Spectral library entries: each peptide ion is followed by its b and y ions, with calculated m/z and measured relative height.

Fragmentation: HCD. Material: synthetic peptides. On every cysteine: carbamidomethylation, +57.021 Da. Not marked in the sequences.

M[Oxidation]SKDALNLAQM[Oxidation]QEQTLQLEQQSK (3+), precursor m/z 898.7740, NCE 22
147.113|12% = y1
234.145|38% = y2
362.203|25% = y3
490.262|62% = y4
618.292|25% = b11^2
619.305|88% = y5
662.318|25% = b6
682.321|25% = b12^2
732.389|75% = y6
746.842|62% = b13^2
776.361|12% = b7
803.891|38% = y13^2
810.871|50% = b14^2
860.447|100% = y7
861.395|62% = b15^2
867.920|38% = y14^2
889.445|62% = b8
903.439|38% = y15^2
917.937|62% = b16^2
959.981|25% = y16^2
960.482|62% = b9
973.531|50% = y8
981.967|50% = b17^2
1017.002|25% = y17^2
1038.509|62% = b18^2
1074.579|62% = y9
1088.541|25% = b10
1103.030|50% = b19^2
1167.059|25% = b20^2
1202.638|38% = y10
1231.089|25% = b21^2
1331.680|38% = y11

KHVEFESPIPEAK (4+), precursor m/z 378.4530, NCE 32
147.113|19% = y1
218.150|61% = y2
222.626|19% = y4^2
247.640|1% = b4^2
266.161|9% = b2
321.174|7% = b5^2
347.193|11% = y3
365.230|9% = b3
385.695|12% = b6^2
429.211|25% = b7^2
444.245|100% = y4
477.738|4% = b8^2
494.272|9% = b4
623.322|3% = y11^2
641.341|9% = b5
770.383|12% = b6
857.415|10% = b7

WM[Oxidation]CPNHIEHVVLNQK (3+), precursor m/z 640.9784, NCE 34
147.113|48% = y1
195.111|4% = y3^2
275.171|31% = y2
334.122|57% = b2
389.214|76% = y3
419.251|22% = y7^2
421.657|6% = b6^2
494.153|14% = b3
502.298|77% = y4
542.721|7% = b8^2
601.367|100% = y5
608.844|24% = y10^2
611.250|35% = b9^2
660.784|23% = b10^2
665.865|15% = y11^2
700.435|48% = y6
710.318|8% = b11^2
714.391|52% = y12^2
766.860|5% = b12^2
794.407|48% = y13^2
837.494|32% = y7
842.307|7% = b6
867.924|20% = y14^2
966.537|39% = y8
1079.621|15% = y9
1084.434|11% = b8
1216.680|5% = y10
1221.493|5% = b9
1427.775|5% = y12

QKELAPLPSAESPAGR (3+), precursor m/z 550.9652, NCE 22
200.619|1% = y4^2
334.192|13% = b6^2
390.734|13% = b7^2
400.230|9% = y4
436.217|100% = y9^2
439.261|3% = b8^2
482.777|3% = b9^2
487.262|11% = y5
499.287|1% = b4
518.295|3% = b10^2
541.285|5% = y11^2
570.325|4% = b5
576.804|2% = y12^2
582.817|5% = b11^2
616.305|12% = y6
626.333|4% = b12^2
667.377|2% = b6
687.342|7% = y7
774.374|8% = y8
780.461|32% = b7
871.427|26% = y9

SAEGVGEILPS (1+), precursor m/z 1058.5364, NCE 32
203.103|50% = y2
288.119|17% = b3
345.140|33% = b4
444.209|51% = b5
501.230|15% = b6
630.273|100% = b7
743.357|50% = b8
856.441|14% = b9

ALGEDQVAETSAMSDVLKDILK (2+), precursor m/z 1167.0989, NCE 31
147.113|19% = y1
185.128|12% = b2
260.197|21% = y2
486.219|11% = b5
488.308|24% = y4
614.278|22% = b6
616.403|17% = y5
713.346|26% = b7
729.487|12% = y6
828.555|19% = y7
924.493|24% = y17^2
980.962|13% = b19^2
982.006|12% = y18^2
1030.614|17% = y9
1075.038|13% = y20^2
1161.655|26% = y10
1232.692|39% = y11
1319.724|42% = y12
1420.772|42% = y13
1549.814|29% = y14
1620.851|100% = y15
1719.920|15% = y16

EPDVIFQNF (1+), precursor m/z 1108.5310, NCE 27
166.086|7% = y1
280.129|36% = y2
342.130|20% = b3
408.188|33% = y3
441.198|69% = b4
554.282|100% = b5
555.256|42% = y4
668.340|16% = y5
701.350|62% = b6
829.409|51% = b7
943.452|22% = b8

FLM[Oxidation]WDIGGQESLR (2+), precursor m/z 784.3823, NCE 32
175.119|13% = y1
261.160|23% = b2
288.203|8% = y2
375.235|12% = y3
408.195|35% = b3
504.278|7% = y4
632.336|5% = y5
689.358|17% = y6
709.301|6% = b5
746.379|100% = y7
859.463|63% = y8
974.490|64% = y9
1160.569|74% = y10
1307.605|9% = y11

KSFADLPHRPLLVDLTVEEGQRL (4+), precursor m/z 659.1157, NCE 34
132.102|23% = y1
216.134|5% = b2
288.203|9% = y2
366.188|2% = y6^2
415.722|3% = y7^2
416.262|8% = y3
434.240|4% = b4
459.266|6% = b12^3
473.283|66% = y4
526.785|4% = b9^2
530.631|31% = b14^3
549.267|16% = b5
568.326|4% = b15^3
602.009|6% = b16^3
602.326|73% = y5
631.854|10% = b11^2
662.351|15% = b6
688.396|23% = b12^2
731.368|100% = y6
737.930|14% = b13^2
795.444|90% = b14^2
830.437|39% = y7
851.986|21% = b15^2
896.462|3% = b8
902.509|18% = b16^2
931.484|19% = y8
952.044|3% = b17^2
1052.564|3% = b9
1159.595|2% = y10

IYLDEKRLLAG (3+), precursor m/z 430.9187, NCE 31
147.076|10% = y2
260.160|2% = y3
277.155|25% = b2
329.224|5% = y6^2
393.745|23% = y7^2
451.259|38% = y8^2
459.756|2% = b7^2
507.801|79% = y9^2
516.298|7% = b8^2
529.346|10% = y5
589.332|100% = y10^2
657.441|17% = y6
786.483|19% = y7
901.510|53% = y8
918.504|2% = b7
1014.594|6% = y9
1031.588|2% = b8

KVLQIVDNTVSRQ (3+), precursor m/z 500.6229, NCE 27
147.076|11% = y1
228.171|4% = b2
235.160|3% = b4^2
245.143|6% = y4^2
291.702|2% = b5^2
295.666|3% = y5^2
303.178|5% = y2
341.255|5% = b3
352.688|2% = y6^2
390.210|100% = y3
398.750|1% = b7^2
459.736|1% = y8^2
469.313|27% = b4
489.278|87% = y4
506.295|20% = b9^2
582.397|68% = b5
590.326|20% = y5
677.396|4% = b12^2
681.466|18% = b6
704.369|13% = y6
796.493|15% = b7
819.396|27% = y7
910.536|12% = b8
918.464|3% = y8
1011.583|9% = b9

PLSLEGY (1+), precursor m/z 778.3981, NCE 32
182.081|16% = y1
211.144|44% = b2
239.103|8% = y2
298.176|100% = b3
368.145|11% = y3
411.260|20% = b4
481.229|5% = y4
540.303|31% = b5
568.261|5% = y5
597.324|7% = b6

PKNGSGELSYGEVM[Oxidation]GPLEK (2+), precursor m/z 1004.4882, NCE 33
147.113|7% = y1
226.155|94% = b2
276.155|14% = y2
340.198|52% = b3
397.219|16% = b4
484.251|10% = b5
486.292|50% = y4
543.314|100% = y5
670.315|46% = b7
690.349|51% = y6
761.846|10% = b15^2
783.400|51% = b8
789.417|35% = y7
870.432|32% = b9
931.435|9% = b18^2
955.962|14% = y18^2
975.482|62% = y9
1033.495|41% = b10
1138.545|36% = y10
1219.559|28% = b12
1225.577|78% = y11
1318.627|34% = b13
1338.661|27% = y12
1524.725|14% = y14